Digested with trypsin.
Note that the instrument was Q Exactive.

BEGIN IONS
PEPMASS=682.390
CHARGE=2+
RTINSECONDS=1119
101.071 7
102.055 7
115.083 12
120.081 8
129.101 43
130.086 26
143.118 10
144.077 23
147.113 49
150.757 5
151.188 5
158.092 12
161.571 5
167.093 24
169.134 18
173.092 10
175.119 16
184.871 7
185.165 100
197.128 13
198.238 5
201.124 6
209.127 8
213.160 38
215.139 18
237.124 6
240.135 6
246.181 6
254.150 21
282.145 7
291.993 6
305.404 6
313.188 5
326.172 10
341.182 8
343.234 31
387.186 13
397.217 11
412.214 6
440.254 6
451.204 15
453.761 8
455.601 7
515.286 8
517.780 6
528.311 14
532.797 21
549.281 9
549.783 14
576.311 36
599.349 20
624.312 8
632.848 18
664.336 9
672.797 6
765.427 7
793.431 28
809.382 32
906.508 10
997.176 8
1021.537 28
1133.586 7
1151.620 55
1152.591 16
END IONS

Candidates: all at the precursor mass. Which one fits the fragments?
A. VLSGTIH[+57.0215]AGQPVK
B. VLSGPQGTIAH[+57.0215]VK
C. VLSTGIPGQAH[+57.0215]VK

Answer: A

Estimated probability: 0.90
Annotation: imm(Q) (101.071); y1-H2O (129.101); y1-NH3 (130.086); y1 (147.113); int PV-CO (169.134); a2 (185.165); int PV (197.128); int LS (201.124); b2 (213.160); int TI (215.139); y2 (246.181); y3 (343.234); y7 2+ (397.217); b5-H2O (440.254); int H[+57.0215]AGQ (451.204); y8 2+ (453.761); y5 (528.311); y10 2+ (532.797); y11 2+ (576.311); y6 (599.349); y12 2+ (632.848); b7 (765.427); y7 (793.431); y8 (906.508); b10 (1021.537); y11 (1151.620)